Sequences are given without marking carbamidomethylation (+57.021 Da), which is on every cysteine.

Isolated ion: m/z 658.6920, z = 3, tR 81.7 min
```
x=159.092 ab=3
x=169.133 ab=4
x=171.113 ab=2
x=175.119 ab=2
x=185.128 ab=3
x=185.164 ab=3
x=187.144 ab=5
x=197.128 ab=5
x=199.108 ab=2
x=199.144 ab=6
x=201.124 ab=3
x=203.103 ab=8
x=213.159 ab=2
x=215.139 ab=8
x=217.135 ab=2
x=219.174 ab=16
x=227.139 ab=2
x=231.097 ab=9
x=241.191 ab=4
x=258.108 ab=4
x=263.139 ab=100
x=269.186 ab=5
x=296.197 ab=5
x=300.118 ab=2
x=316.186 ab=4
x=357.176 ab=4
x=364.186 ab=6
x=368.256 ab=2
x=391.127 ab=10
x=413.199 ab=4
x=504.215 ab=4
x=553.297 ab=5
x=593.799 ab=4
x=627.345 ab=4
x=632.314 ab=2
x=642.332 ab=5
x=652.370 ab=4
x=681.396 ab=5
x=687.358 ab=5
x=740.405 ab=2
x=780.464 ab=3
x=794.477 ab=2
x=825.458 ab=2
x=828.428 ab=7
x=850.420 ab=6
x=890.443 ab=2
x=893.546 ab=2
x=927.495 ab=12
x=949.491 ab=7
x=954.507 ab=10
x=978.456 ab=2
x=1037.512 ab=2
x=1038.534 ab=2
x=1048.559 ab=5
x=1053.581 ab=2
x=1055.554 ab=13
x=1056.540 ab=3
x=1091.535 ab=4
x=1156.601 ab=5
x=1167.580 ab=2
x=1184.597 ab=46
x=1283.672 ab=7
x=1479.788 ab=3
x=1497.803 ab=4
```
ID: TECIKPVVQEVLTITPF (confidence 0.99)
Modified residues: only the fixed ones
Elemental formula: C90H148N20O27S
Calculated monoisotopic mass: 1973.0544 Da
Mass error: -0.1 ppm
Bond coverage: 11 of 16
Source protein: Complement component C6 (C6, P13671)
Location: 702-718
Protein's organism: Homo sapiens
Measured neutral mass: 1973.054 Da
Peptide ends: one end was not made by the enzyme
Order taken from the database: T1-E2, K5-V7, L12-T13, P16-F17
Interpreted peaks: {"169.13": "int(PV-28)", "171.11": "int(TP-28)", "185.16": "int(VL-28)", "187.14": "int(LT-28)", "197.13": "int(PV)", "199.11": "int(TP)", "199.14": "int(VV)", "203.10": "a2", "213.16": "int(VL)", "215.14": "int(LT)", "231.10": "b2", "258.11": "int(QE)", "263.14": "y2", "296.20": "int(PVV)", "316.19": "int(TIT)", "357.18": "int(VQE)", "364.19": "y3", "391.13": "b3", "504.22": "b4", "553.30": "int(PVVQE)", "642.33": "b11^2", "652.37": "int(PVVQEV)", "828.43": "b7", "927.50": "b8", "1038.53": "b9-17", "1055.55": "b9", "1156.60": "a10", "1167.58": "b10-17", "1184.60": "b10", "1283.67": "b11", "1479.79": "b13-18", "1497.80": "b13"}

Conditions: The sample was taken from Homo sapiens. The digest was prepared with trypsin.